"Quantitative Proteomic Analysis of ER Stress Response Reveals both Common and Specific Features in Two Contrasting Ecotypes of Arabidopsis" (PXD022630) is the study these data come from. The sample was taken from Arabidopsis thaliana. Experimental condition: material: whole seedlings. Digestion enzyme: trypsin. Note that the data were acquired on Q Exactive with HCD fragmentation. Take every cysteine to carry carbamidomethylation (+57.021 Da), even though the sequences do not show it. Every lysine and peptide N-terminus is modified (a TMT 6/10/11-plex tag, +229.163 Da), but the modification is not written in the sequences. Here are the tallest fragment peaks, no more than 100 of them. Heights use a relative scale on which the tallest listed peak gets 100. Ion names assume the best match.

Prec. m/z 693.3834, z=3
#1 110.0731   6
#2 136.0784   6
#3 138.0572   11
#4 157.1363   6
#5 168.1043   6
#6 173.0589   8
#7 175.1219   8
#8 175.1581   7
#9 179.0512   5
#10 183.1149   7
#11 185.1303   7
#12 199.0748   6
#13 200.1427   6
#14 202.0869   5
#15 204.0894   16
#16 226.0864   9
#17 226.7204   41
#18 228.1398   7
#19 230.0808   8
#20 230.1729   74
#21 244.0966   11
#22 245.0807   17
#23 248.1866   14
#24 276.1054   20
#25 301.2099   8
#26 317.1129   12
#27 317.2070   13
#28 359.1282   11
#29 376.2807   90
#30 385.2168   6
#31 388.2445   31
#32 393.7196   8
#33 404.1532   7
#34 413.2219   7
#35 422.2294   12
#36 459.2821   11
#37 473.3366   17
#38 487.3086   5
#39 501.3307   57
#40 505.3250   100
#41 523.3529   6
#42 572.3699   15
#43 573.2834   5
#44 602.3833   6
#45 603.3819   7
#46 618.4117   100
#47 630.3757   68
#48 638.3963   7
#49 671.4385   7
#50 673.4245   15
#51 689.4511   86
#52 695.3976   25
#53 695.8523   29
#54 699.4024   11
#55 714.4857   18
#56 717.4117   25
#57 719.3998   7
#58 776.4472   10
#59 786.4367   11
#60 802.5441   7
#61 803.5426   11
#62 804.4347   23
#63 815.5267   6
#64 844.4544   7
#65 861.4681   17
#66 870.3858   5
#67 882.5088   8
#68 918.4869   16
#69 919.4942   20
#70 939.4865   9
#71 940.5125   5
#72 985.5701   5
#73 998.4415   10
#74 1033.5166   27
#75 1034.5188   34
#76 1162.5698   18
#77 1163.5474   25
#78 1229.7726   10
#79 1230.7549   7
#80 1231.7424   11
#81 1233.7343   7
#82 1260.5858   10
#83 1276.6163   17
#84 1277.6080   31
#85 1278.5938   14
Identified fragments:
376.2807,y1+ +K
505.3250,y2+ +E
618.4117,y3+ +L
689.4511,y4+ +A
802.5441,y5+ +L
317.2070,b1+ +S
388.2445,b2+ +A
501.3307,b3+ +I
630.3757,b4+ +E
717.4117,b5+ +S
804.4347,b6+ +S
861.4681,b7+ +G
918.4869,b8+ +G
1033.5166,b9+ +D
1162.5698,b10+ +E
1276.6163,b11+ +N
487.3086,y2-H2O+
671.4385,y4-H2O+
699.4024,b5-H2O+
786.4367,b6-H2O+
473.3366,a3+
602.3833,a4+
776.4472,a6+
157.1363,internal AI-CO
173.0589,internal GD
185.1303,internal AI
200.1427,internal NL-CO
202.0869,internal SGG
226.0864,internal EN-H2O
228.1398,internal NL
230.0808,internal GGD
244.0966,internal EN
245.0807,internal DE
317.1129,internal SGGD
359.1282,internal DEN
230.1729,intact tag
1034.5188,b9+ isotope
Suggested sequence: SAIESSGGDENLALEK
Conf.: 0.99
Modified residues: only the fixed ones
Mass error: +16.3 ppm
Share of listed intensity explained: 64%
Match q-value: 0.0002
Protein: Ubiquitin-conjugating enzyme E2 27 (UBC27, Q9FI61)
Residues: 173-188
Organism: Arabidopsis thaliana
Observed mass: 2077.128 Da
Residues whose order the peaks leave open: none